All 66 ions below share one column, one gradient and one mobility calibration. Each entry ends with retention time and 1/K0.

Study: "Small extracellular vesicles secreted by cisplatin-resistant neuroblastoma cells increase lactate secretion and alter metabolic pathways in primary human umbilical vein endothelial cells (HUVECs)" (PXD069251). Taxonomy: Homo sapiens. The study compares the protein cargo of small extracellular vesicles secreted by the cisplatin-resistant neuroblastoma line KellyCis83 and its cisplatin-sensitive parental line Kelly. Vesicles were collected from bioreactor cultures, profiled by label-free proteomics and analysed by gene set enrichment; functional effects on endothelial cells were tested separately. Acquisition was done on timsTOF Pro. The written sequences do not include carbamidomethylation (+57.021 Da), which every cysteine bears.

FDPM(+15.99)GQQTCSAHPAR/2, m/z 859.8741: 10.7 min, 1/K0 1.049
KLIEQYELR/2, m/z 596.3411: 20.8 min, 1/K0 0.936
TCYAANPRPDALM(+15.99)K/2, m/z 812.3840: 15.5 min, 1/K0 1.058
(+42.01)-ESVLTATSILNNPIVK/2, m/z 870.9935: 51.0 min, 1/K0 1.145
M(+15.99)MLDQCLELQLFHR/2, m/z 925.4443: 42.1 min, 1/K0 1.185
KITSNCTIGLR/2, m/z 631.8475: 15.2 min, 1/K0 0.941
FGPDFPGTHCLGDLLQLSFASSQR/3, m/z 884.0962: 54.0 min, 1/K0 0.979
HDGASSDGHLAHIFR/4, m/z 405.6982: 15.0 min, 1/K0 0.746
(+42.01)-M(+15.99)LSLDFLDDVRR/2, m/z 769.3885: 50.3 min, 1/K0 1.068
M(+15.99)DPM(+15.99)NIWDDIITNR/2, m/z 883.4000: 45.7 min, 1/K0 1.076
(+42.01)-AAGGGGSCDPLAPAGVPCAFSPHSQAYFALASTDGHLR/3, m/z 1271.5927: 46.2 min, 1/K0 1.151
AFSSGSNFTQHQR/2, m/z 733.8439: 11.9 min, 1/K0 1.044
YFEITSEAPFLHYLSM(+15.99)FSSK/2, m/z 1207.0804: 55.5 min, 1/K0 1.271
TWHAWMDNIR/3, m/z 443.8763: 29.4 min, 1/K0 0.744
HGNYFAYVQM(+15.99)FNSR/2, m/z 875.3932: 31.7 min, 1/K0 1.065
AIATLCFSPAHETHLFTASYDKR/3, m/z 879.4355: 33.3 min, 1/K0 1.026
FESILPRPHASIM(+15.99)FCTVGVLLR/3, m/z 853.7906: 44.8 min, 1/K0 0.985
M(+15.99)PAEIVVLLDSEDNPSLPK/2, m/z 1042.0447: 47.4 min, 1/K0 1.219
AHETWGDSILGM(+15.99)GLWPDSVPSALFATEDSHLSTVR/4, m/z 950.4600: 54.2 min, 1/K0 1.109
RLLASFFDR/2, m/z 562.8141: 32.3 min, 1/K0 0.907
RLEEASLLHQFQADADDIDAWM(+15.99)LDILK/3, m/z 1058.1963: 56.3 min, 1/K0 1.099
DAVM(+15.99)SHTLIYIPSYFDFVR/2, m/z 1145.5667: 54.2 min, 1/K0 1.255
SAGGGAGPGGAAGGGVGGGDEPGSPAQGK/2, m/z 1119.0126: 14.9 min, 1/K0 1.134
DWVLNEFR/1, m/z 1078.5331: 41.2 min, 1/K0 1.215
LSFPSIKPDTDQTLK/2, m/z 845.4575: 32.5 min, 1/K0 1.038
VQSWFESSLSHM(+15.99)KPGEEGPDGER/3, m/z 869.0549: 25.8 min, 1/K0 0.972
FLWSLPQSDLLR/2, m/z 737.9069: 51.2 min, 1/K0 1.036
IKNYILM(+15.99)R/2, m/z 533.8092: 17.5 min, 1/K0 0.866
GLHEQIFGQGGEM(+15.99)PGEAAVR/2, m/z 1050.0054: 25.2 min, 1/K0 1.169
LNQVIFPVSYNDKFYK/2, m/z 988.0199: 37.8 min, 1/K0 1.186
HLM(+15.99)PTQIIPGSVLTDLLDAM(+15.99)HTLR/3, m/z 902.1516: 53.0 min, 1/K0 1.114
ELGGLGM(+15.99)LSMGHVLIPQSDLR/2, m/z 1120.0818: 44.3 min, 1/K0 1.277
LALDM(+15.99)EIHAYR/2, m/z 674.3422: 25.6 min, 1/K0 0.993
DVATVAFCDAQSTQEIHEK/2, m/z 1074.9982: 29.1 min, 1/K0 1.283
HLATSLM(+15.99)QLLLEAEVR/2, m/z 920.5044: 47.8 min, 1/K0 1.152
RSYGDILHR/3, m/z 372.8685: 13.9 min, 1/K0 0.701
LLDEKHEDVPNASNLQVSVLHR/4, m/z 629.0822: 28.4 min, 1/K0 0.908
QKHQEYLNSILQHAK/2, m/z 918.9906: 19.6 min, 1/K0 1.135
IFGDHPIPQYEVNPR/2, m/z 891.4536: 28.4 min, 1/K0 1.091
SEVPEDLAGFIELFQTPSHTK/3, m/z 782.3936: 55.6 min, 1/K0 1.010
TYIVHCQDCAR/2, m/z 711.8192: 11.1 min, 1/K0 0.983
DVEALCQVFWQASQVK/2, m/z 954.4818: 51.2 min, 1/K0 1.187
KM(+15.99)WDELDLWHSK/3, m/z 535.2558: 31.5 min, 1/K0 0.790
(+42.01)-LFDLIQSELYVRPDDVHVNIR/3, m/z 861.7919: 55.1 min, 1/K0 0.980
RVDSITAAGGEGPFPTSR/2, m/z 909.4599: 24.2 min, 1/K0 1.089
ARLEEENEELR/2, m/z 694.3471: 13.2 min, 1/K0 0.967
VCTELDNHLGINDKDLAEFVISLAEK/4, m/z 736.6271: 55.5 min, 1/K0 0.958
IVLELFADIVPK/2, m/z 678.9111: 56.7 min, 1/K0 1.011
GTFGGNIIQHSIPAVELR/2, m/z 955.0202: 38.9 min, 1/K0 1.207
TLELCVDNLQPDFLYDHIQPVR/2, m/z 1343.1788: 49.8 min, 1/K0 1.332
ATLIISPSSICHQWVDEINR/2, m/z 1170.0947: 44.7 min, 1/K0 1.245
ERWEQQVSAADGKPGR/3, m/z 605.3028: 13.9 min, 1/K0 0.876
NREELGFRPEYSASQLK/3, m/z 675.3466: 23.3 min, 1/K0 0.918
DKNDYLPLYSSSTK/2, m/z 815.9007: 27.0 min, 1/K0 1.034
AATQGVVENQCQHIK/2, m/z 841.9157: 11.6 min, 1/K0 1.112
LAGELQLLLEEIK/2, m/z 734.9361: 55.8 min, 1/K0 1.010
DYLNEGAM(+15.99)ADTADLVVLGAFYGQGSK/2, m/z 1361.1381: 53.8 min, 1/K0 1.330
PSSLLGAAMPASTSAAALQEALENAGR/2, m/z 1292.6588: 52.7 min, 1/K0 1.350
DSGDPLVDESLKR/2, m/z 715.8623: 24.0 min, 1/K0 0.973
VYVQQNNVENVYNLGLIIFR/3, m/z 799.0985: 57.6 min, 1/K0 1.017
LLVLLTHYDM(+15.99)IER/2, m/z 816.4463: 37.4 min, 1/K0 1.105
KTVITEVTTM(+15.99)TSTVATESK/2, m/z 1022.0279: 20.1 min, 1/K0 1.158
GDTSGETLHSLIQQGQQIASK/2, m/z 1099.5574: 36.2 min, 1/K0 1.252
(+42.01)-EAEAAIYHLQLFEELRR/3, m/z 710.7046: 45.8 min, 1/K0 0.929
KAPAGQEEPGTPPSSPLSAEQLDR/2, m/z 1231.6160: 24.8 min, 1/K0 1.217
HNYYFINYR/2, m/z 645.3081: 25.7 min, 1/K0 0.956